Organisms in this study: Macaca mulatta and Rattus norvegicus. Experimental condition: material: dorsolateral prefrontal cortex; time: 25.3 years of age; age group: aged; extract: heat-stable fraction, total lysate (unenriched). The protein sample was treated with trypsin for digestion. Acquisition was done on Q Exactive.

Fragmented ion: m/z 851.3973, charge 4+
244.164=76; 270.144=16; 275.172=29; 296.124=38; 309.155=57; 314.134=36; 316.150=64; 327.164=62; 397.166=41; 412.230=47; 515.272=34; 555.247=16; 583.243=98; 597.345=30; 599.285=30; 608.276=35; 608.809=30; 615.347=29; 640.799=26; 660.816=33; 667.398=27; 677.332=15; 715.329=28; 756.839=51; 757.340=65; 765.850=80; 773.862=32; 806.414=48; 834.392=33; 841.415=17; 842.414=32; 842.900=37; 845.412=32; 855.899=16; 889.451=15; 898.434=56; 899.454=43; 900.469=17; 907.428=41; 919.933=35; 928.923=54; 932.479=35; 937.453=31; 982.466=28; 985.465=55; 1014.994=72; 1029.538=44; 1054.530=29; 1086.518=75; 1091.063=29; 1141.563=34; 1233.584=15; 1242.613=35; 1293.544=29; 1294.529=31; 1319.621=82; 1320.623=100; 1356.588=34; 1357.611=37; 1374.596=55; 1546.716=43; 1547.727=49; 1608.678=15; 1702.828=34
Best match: RTNSDSALHQSTMTPTQPESFTSGSQDVHQK
Certainty: very likely, 90%
Modifications: none
Molecular formula: C139H220N44O54S
Precursor error: +1.7 ppm
Explained intensity: 46%
Cleavages seen: 14 of 30
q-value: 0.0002
Measured neutral mass: 3401.560 Da
Order taken from the database: R1-L8, Q10-S11, T12-M13, P15-Q17, P18-E19, S25-V28, Q30-K31
Interpreted peaks: 275.172 [y2], 296.124 [int. PES-H2O], 309.155 [int. PTQ-H2O], 314.134 [int. PES], 327.164 [int. PTQ], 412.230 [y3], 599.285 [b11(2+)], 640.799 [b12-H2O(2+)], 660.816 [y12(2+)], 715.329 [b13(2+)], 756.839 [b14-H2O(2+)], 757.340 [b14-NH3(2+)], 765.850 [b14(2+)], 773.862 [y14(2+)], 841.415 [y7], 845.412 [b8], 855.899 [b16-H2O(2+)], 898.434 [y8], 919.933 [b17-H2O(2+)], 928.923 [b17(2+)], 982.466 [b9], 985.465 [y9], 1086.518 [y10], 1233.584 [y11], 1320.623 [y12], 1546.716 [y14], 1547.727 [y14+i]